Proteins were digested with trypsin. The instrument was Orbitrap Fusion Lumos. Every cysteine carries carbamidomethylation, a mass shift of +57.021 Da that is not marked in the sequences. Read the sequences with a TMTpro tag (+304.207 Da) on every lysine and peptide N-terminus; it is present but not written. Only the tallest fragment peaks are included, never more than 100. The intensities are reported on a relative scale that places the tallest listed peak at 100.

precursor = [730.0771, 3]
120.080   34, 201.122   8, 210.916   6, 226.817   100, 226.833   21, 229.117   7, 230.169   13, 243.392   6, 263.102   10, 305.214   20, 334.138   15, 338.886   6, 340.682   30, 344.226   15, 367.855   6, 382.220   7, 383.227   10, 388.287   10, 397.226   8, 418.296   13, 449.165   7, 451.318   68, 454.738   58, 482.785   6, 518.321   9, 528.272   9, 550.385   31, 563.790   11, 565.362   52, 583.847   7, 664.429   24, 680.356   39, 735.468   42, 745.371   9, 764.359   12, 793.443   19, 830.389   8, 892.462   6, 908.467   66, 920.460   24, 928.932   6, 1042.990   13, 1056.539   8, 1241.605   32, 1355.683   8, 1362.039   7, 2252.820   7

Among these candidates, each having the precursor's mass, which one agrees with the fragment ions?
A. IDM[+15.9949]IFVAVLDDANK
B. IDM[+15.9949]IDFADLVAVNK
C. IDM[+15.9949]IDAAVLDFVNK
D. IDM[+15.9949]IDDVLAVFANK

Choose B, IDM[+15.9949]IDFADLVAVNK.

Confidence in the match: confident
Labelled peaks: immonium F 120.080, int(ID-CO) 201.122, int(ID) 229.117, int(DF) 263.102, tag ion 305.214, int(DFA) 334.138, b1 418.296, int(DFAD) 449.165, y1 451.318, y2 565.362, y3 664.429, b3 680.356, y4 735.468, b4 793.443, b5 908.467, b8 1241.605